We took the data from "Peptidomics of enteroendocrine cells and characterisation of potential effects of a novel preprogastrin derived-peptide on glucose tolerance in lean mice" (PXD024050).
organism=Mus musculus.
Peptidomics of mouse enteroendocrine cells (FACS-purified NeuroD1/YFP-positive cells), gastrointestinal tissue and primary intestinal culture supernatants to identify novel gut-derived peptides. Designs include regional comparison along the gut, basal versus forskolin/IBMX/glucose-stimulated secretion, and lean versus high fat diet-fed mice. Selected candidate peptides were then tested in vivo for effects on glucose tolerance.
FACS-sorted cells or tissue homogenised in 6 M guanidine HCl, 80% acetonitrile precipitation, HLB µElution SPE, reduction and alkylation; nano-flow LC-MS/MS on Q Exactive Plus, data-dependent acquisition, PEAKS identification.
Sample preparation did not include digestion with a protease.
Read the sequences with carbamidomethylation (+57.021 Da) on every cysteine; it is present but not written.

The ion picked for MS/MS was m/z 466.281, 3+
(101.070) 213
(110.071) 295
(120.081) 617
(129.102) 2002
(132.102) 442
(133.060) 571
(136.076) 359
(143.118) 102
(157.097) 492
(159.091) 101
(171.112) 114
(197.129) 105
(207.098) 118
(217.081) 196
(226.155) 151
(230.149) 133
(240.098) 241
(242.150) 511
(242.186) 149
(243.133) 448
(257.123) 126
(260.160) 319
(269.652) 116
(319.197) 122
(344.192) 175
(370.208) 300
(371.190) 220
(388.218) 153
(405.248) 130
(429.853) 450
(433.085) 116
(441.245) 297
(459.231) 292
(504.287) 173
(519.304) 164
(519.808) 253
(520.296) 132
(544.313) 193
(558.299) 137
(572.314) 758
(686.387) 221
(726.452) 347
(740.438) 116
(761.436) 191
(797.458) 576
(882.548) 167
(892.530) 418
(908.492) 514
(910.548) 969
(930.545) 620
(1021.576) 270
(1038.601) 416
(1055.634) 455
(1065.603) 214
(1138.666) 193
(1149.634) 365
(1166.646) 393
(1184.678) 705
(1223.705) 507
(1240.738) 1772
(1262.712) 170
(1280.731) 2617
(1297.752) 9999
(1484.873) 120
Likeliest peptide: VGGSTRIPKIQQL
Match probability: 0.99
Mods: none; Elemental formula: C61H109N19O18; Theoretical neutral mass: 1395.8198 Da; Intensity explained: 61%; Bond coverage: 7 of 12; Taxon: Mus musculus; Neutral mass: 1395.821 Da; Order not fixed by the main ion series: G3-R6, P8-I10
Matched peaks: 132.102 [y1], 260.160 [y2], 388.218 [y3], 726.452 [y6], 1240.738 [y11], 1297.752 [y12], 157.097 [b2], 558.299 [b6], 242.150 [y2-18], 243.133 [y2-17], 370.208 [y3-18], 371.190 [y3-17], 1223.705 [y11-17], 1280.731 [y12-17], 129.102 [a2], 226.155 [int. PK], 242.186 [int. KI], 257.123 [int. QQ], 101.070 [Q immonium]